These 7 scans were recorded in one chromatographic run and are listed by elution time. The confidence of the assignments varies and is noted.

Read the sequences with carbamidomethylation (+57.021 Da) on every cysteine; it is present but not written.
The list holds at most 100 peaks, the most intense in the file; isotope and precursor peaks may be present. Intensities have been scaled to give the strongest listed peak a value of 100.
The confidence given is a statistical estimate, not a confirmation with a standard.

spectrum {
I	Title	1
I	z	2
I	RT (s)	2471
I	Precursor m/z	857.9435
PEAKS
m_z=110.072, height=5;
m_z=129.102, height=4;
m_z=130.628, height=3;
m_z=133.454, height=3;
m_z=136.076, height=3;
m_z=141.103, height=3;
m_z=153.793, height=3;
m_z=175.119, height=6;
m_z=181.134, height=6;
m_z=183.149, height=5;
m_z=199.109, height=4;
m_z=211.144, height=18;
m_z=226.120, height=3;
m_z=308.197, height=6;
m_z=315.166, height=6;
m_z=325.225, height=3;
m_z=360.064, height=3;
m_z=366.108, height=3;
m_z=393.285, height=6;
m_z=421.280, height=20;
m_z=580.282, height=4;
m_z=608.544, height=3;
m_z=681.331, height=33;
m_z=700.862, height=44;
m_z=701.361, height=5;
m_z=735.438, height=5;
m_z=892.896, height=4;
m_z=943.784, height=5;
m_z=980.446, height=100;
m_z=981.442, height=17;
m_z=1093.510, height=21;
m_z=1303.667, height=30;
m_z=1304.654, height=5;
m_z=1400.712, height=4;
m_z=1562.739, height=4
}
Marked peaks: {"175.119": "y1 +R", "580.282": "y5", "681.331": "y6 +T", "980.446": "y9 +PSD", "1303.667": "y12 +PLL", "1400.712": "y13 +P", "700.862": "y13^2", "315.166": "b3 +KDA", "735.438": "b7", "226.120": "b2-H2O", "183.149": "internal-PL-CO", "211.144": "internal-PL", "308.197": "internal-PPL", "421.280": "internal-PPLL", "136.076": "Y immonium", "701.361": "y13^2 isotope", "981.442": "y9 isotope"}
Call: KDAPPLLPSDTGQGYR [fairly confident, 90%]
Backbone bonds with an ion: 6 of 15
Residues the ladder does not order: K1-A3, P5-L7, P8-D10, G12-Y15

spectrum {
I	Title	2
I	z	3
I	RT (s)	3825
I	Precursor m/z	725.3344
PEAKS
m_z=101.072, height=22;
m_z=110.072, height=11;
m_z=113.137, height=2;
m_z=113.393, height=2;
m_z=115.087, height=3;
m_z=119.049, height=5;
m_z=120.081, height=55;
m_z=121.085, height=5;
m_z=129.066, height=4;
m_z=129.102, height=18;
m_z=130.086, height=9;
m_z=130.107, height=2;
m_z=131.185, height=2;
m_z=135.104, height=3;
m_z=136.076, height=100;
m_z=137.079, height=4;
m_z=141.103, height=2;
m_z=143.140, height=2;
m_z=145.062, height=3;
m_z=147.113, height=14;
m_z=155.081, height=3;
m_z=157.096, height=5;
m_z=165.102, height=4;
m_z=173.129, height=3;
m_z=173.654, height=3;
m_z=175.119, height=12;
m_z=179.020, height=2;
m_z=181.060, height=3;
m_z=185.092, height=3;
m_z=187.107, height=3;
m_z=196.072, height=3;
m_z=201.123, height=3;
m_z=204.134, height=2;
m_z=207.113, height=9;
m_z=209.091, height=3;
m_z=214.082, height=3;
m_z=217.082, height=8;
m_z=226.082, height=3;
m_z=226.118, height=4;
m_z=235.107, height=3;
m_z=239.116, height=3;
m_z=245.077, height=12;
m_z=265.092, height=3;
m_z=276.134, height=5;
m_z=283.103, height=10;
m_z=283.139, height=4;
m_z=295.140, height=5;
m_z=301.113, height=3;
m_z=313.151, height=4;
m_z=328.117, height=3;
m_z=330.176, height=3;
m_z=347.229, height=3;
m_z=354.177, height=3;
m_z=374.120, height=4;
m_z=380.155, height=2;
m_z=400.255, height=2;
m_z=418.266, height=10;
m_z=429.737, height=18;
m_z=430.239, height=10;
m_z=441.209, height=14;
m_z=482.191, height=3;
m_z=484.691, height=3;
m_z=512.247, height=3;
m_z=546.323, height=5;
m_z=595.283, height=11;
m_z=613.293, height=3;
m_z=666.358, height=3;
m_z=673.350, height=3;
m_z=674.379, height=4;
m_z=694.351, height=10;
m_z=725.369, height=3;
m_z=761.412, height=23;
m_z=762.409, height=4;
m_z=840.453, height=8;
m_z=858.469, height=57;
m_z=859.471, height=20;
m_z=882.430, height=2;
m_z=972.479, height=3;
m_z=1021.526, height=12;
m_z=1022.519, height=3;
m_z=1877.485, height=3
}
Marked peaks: {"147.113": "y1 +K", "347.229": "y3 +TV", "418.266": "y4 +A", "546.323": "y5 +Q", "674.379": "y6 +Q", "761.412": "y7 +S", "858.469": "y8 +P", "429.737": "y8^2", "1021.526": "y9 +Y", "145.062": "b2 +GS", "129.102": "y1-H2O", "130.086": "y1-NH3", "400.255": "y4-H2O", "201.123": "y4-NH3^2", "840.453": "y8-H2O", "214.082": "b3-H2O", "301.113": "b4-H2O", "157.096": "internal-PS-CO", "185.092": "internal-PS", "187.107": "internal-SV", "207.113": "internal-SF-CO", "217.082": "internal-ES", "235.107": "internal-SF", "245.077": "internal-DE", "276.134": "internal-FQ", "295.140": "internal-PSQ-H2O", "313.151": "internal-PSQ", "374.120": "internal-DEE", "441.209": "internal-PSQQ", "512.247": "internal-PSQQA", "613.293": "internal-PSQQAT", "101.072": "Q immonium", "120.081": "F immonium", "136.076": "Y immonium", "121.085": "F immonium isotope", "130.107": "y1-H2O isotope", "137.079": "Y immonium isotope", "430.239": "y8^2 isotope", "762.409": "y7 isotope", "859.471": "y8 isotope"}
Call: GSSSVDEESFQYPSQQATVK [fairly confident, 90%]
Backbone bonds with an ion: 9 of 19
Residues the ladder does not order: G1-S2, S3-Q11, T18-V19

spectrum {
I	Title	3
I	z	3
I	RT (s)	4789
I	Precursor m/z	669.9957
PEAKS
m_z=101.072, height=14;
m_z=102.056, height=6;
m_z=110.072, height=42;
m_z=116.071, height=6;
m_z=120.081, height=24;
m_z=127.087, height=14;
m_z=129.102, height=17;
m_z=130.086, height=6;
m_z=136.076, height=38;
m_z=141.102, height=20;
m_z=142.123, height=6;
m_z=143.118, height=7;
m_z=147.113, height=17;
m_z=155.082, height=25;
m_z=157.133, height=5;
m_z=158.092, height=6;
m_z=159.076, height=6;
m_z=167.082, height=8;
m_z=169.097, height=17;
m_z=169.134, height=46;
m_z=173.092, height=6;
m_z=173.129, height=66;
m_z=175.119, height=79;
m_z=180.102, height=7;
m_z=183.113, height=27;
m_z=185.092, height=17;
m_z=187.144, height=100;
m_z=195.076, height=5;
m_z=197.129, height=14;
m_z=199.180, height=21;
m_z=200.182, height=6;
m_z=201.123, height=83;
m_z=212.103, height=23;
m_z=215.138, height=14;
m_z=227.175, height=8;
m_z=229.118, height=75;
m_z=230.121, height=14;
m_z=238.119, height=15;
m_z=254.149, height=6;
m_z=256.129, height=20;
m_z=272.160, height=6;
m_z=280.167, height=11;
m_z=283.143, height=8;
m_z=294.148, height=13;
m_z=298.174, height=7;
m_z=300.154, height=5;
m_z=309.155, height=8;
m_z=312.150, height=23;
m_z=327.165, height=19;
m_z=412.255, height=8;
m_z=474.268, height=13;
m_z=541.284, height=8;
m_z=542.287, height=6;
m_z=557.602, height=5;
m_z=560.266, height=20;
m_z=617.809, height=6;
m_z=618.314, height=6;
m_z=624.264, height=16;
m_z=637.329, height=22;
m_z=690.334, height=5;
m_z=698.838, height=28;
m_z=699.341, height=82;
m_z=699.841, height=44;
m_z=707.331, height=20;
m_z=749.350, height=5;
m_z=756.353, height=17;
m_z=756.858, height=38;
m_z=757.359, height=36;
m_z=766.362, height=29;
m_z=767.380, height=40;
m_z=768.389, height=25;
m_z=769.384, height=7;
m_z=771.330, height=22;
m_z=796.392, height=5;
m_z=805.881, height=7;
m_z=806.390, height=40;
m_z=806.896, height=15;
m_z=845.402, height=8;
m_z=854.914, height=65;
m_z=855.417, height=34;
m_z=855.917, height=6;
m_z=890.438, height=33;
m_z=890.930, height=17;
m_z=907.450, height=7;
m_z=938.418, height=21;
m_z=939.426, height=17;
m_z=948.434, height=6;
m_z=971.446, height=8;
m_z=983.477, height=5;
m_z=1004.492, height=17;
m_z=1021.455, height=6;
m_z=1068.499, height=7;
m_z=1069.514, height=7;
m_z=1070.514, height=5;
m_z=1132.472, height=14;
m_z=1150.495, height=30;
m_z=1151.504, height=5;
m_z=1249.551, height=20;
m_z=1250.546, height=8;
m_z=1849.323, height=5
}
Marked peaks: {"175.119": "y1 +R", "617.809": "y9^2", "699.341": "y10^2 +Y", "756.858": "y11^2 +D", "806.390": "y12^2 +V", "854.914": "y13^2 +P", "890.438": "y14^2 +A", "229.118": "b2 +LD", "300.154": "b3 +A", "158.092": "y1-NH3", "907.450": "y7-NH3", "1069.514": "y8-H2O", "690.334": "y10-H2O^2", "756.353": "b7-H2O", "201.123": "a2", "272.160": "a3", "1004.492": "parent^2", "102.056": "E immonium", "110.072": "H immonium", "120.081": "F immonium", "136.076": "Y immonium", "230.121": "b2 isotope", "618.314": "y9^2 isotope", "699.841": "y10^2 isotope", "757.359": "y11^2 isotope", "806.896": "y12^2 isotope", "855.417": "y13^2 isotope", "855.917": "y13^2 2nd isotope", "1070.514": "y8-H2O isotope"}
Call: LDAPVDYFYRPETQ(+0.98)HR [fairly confident, 90%]
Backbone bonds with an ion: 7 of 15
Residues the ladder does not order: L1-D2, F8-H15

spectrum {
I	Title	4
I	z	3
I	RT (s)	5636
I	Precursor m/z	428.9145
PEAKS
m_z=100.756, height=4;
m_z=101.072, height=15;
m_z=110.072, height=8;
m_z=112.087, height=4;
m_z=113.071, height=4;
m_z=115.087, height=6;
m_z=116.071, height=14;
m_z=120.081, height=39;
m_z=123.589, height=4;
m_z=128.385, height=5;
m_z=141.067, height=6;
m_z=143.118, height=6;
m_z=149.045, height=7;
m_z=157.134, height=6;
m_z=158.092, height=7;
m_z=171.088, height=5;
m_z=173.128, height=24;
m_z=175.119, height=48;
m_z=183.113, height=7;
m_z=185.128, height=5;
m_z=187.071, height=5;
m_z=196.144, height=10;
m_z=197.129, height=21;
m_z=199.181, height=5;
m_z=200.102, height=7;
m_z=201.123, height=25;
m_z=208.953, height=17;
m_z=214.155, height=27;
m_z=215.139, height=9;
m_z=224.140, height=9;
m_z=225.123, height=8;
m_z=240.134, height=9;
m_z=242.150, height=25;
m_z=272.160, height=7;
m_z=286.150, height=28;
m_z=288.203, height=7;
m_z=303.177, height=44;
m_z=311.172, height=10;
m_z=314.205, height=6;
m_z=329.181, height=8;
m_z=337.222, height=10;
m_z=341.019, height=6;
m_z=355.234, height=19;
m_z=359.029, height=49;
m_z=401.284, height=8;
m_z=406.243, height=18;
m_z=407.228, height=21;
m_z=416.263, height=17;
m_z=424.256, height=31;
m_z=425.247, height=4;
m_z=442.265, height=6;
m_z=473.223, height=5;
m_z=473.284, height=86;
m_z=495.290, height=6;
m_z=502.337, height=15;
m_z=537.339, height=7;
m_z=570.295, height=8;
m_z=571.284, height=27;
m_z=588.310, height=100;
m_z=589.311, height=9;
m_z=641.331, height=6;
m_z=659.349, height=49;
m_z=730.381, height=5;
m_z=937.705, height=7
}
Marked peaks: {"175.119": "y1 +R", "303.177": "y2 +Q", "416.263": "y3 +I", "473.284": "y4 +G", "588.310": "y5 +N(+0.98)", "659.349": "y6 +A", "730.381": "y7 +A", "242.150": "b2 +QL", "355.234": "b3 +L", "442.265": "b4 +S", "158.092": "y1-NH3", "286.150": "y2-NH3", "571.284": "y5-NH3", "224.140": "b2-H2O", "225.123": "b2-NH3", "337.222": "b3-H2O", "424.256": "b4-H2O", "537.339": "b5-H2O", "101.072": "a1", "214.155": "a2", "157.134": "internal-LA-CO", "173.128": "internal-LS-CO", "183.113": "internal-LS-H2O", "185.128": "internal-LA", "187.071": "internal-AN(+0.98)", "201.123": "internal-LS", "272.160": "internal-SLA", "314.205": "internal-LLS", "112.087": "R-NH3 immonium", "589.311": "y5 isotope"}
Call: QLLSLAAN(+0.98)GIQR [confident, 99%]
Backbone bonds with an ion: 10 of 11
Residues the ladder does not order: Q1-L2

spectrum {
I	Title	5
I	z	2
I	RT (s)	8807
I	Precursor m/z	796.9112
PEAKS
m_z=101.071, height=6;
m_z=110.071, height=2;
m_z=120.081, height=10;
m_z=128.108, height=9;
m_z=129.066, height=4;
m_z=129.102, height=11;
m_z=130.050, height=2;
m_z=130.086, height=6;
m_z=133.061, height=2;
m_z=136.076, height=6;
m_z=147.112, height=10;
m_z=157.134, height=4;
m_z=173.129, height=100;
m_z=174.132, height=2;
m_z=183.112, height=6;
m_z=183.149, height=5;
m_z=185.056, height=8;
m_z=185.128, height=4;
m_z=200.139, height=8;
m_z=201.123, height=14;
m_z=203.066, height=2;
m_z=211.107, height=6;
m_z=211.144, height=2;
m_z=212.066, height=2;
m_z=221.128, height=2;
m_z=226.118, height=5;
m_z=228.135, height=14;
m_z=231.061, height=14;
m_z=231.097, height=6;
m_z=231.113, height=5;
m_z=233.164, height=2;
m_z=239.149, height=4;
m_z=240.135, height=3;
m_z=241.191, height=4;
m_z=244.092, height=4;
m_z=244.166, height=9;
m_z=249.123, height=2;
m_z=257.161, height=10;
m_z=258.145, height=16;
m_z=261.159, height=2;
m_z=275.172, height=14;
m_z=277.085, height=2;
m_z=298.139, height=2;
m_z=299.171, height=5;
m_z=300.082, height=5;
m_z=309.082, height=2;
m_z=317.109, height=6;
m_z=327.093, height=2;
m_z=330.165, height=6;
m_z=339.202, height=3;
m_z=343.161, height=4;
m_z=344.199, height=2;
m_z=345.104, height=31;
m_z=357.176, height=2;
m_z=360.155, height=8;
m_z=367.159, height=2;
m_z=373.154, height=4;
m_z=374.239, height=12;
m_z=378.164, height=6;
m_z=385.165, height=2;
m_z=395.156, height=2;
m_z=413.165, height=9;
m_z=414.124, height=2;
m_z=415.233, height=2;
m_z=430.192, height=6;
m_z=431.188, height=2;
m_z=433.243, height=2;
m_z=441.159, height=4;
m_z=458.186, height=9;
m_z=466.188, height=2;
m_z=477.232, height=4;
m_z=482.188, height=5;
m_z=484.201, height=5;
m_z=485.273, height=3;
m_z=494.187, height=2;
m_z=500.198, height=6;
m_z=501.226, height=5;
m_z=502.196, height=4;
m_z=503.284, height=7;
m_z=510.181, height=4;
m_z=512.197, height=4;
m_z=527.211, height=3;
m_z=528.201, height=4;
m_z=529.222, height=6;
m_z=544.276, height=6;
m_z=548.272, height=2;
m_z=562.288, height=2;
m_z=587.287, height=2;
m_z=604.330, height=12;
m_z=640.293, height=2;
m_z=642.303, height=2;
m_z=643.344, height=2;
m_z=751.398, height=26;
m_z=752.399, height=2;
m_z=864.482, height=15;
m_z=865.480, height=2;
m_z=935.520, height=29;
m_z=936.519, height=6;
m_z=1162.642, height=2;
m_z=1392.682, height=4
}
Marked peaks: {"147.112": "y1 +K", "275.172": "y2 +Q", "374.239": "y3 +V", "503.284": "y4 +E", "604.330": "y5 +T", "751.398": "y6 +F", "864.482": "y7 +I", "935.520": "y8 +A", "1162.642": "y10 +NI", "201.123": "b2 +SI", "129.102": "y1-H2O", "130.086": "y1-NH3", "257.161": "y2-H2O", "258.145": "y2-NH3", "485.273": "y4-H2O", "183.112": "b2-H2O", "298.139": "b3-H2O", "413.165": "b4-H2O", "527.211": "b5-H2O", "640.293": "b6-H2O", "173.129": "a2", "157.134": "internal-IA-CO", "185.128": "internal-IA", "200.139": "internal-NI-CO", "203.066": "internal-N(+0.98)D-CO", "221.128": "internal-FT-CO", "228.135": "internal-NI", "231.061": "internal-N(+0.98)D", "231.097": "internal-TE", "231.113": "internal-FT-H2O", "233.164": "internal-IF-CO", "249.123": "internal-FT", "261.159": "internal-IF", "299.171": "internal-NIA", "330.165": "internal-TEV", "343.161": "internal-DNI", "345.104": "internal-N(+0.98)DN", "357.176": "internal-EVQ", "360.155": "internal-FTE-H2O", "378.164": "internal-FTE", "433.243": "internal-AIFT", "458.186": "internal-IN(+0.98)DN", "477.232": "internal-FTEV", "101.071": "Q immonium", "120.081": "F immonium", "174.132": "a2 isotope", "752.399": "y6 isotope", "865.480": "y7 isotope", "936.519": "y8 isotope"}
Call: SIN(+0.98)DNIAIFTEVQK [tentative, 50%]; SINDN(+0.98)IAIFTEVQK [tentative, 45%]
Same sequence; the site is what is uncertain.

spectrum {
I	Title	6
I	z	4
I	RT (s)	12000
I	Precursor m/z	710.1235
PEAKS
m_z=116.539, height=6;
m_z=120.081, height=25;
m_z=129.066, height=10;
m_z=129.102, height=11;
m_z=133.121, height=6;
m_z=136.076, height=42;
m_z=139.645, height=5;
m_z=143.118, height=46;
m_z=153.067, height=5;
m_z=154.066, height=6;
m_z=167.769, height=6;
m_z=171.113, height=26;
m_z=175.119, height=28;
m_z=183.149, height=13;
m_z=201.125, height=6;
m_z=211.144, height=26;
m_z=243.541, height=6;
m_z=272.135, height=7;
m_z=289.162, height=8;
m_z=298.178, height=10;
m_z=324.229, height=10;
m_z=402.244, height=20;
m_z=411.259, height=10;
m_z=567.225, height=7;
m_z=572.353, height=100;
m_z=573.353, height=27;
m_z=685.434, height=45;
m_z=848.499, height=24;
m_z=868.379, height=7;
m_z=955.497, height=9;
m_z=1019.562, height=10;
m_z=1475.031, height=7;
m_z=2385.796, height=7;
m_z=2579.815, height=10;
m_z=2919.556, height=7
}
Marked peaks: {"175.119": "y1 +R", "289.162": "y2 +N", "402.244": "y3 +I", "572.353": "y5 +GL", "685.434": "y6 +I", "848.499": "y7 +Y", "1019.562": "y9 +GN", "171.113": "b2 +AV", "272.135": "y2-NH3", "143.118": "a2", "183.149": "internal-PL-CO", "201.125": "internal-LS", "211.144": "internal-PL", "298.178": "internal-SPL", "324.229": "internal-PLL", "411.259": "internal-SPLL", "136.076": "Y immonium", "573.353": "y5 isotope"}
Call: AVSPLLLTTTNSSEGLSM(+15.99)GNYIGLINR [fairly confident, 90%]
Backbone bonds with an ion: 8 of 26
Residues the ladder does not order: A1-V2, S3-M18, G19-N20, G23-L24

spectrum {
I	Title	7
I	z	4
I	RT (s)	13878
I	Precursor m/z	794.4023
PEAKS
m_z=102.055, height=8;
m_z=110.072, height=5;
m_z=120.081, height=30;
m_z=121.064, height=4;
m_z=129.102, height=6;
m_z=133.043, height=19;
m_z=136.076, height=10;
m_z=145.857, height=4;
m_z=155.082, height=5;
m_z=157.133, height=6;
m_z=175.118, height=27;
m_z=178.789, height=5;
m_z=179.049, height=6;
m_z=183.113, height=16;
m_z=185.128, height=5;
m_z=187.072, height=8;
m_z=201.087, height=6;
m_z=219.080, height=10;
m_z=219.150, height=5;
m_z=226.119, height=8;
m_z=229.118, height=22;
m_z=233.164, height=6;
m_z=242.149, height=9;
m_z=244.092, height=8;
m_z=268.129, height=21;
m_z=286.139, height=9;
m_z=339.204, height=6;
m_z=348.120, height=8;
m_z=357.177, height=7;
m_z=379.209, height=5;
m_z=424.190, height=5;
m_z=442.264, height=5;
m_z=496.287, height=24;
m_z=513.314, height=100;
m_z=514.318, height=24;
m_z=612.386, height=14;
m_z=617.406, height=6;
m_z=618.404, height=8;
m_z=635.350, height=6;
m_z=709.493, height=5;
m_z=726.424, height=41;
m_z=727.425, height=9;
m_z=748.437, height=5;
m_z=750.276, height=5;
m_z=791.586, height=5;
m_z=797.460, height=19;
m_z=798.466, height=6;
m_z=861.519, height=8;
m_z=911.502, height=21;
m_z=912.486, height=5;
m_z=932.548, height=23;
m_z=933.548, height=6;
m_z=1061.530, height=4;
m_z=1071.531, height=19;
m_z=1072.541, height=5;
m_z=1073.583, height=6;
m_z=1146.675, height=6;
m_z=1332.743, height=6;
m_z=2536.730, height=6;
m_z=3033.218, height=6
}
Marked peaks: {"175.118": "y1 +R", "513.314": "y4 +PQI", "612.386": "y5 +V", "726.424": "y6 +N", "797.460": "y7 +A", "911.502": "y8 +N", "1071.531": "y9 +C", "229.118": "b2 +LD", "357.177": "b4 +AG", "496.287": "y4-NH3", "187.072": "internal-DA", "201.087": "internal-AE", "219.080": "internal-M(+15.99)A", "226.119": "internal-PQ", "242.149": "internal-LQ", "244.092": "internal-DAG", "339.204": "internal-PQI", "348.120": "internal-M(+15.99)AE", "379.209": "internal-LQH", "424.190": "internal-YIM(+15.99)", "102.055": "E immonium", "110.072": "H immonium", "120.081": "F immonium", "133.043": "C(cam) immonium", "136.076": "Y immonium", "514.318": "y4 isotope", "727.425": "y6 isotope", "798.466": "y7 isotope", "1072.541": "y9 isotope"}
Call: LDAGLFVLQHICYIM(+15.99)AEICNANVPQIR [fairly confident, 90%]
Backbone bonds with an ion: 9 of 26
Residues the ladder does not order: L1-D2, A3-G4, L5-I18, P24-I26

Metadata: Species of origin: Homo sapiens. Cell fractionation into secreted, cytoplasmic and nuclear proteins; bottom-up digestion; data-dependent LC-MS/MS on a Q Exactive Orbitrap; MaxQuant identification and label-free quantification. For digestion, trypsin was used. The peptide ions were fragmented by HCD.